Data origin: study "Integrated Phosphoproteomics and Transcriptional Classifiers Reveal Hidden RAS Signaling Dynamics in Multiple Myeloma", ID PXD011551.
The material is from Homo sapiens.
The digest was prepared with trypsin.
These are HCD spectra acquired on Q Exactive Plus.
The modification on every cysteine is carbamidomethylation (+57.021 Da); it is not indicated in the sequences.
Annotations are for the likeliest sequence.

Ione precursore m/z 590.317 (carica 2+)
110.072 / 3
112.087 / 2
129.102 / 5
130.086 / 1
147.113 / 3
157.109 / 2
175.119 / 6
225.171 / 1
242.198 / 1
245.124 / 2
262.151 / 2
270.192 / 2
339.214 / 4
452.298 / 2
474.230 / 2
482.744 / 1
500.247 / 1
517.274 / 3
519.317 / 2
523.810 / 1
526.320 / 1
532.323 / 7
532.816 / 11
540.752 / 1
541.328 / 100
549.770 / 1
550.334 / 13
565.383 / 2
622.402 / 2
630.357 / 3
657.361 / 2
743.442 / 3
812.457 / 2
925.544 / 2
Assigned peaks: 175.12 -> y1, 262.15 -> y2, 517.27 -> y5, 630.36 -> y6, 743.44 -> y7, 270.19 -> b2, 157.11 -> y1-H2O, 245.12 -> y2-NH3, 500.25 -> y5-NH3, 812.46 -> y8-H3PO4, 925.54 -> y9-H3PO4, 339.21 -> b3-H3PO4, 452.30 -> b4-H3PO4, 565.38 -> b5-H3PO4, 622.40 -> b6-H3PO4, 242.20 -> a2, 541.33 -> parent-H3PO4²⁺, 112.09 -> immonium R-NH3
Peptide call: RLS[Phospho]IIGPTSR (99%)
Mods: phosphorylation on S3
Molecular formula: C47H87N16O17P
Intensity explained: 72%
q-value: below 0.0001
Protein: Mitogen-activated protein kinase kinase kinase 2 (MAP3K2, Q9Y2U5)
Residues: 151-160
Organism: Homo sapiens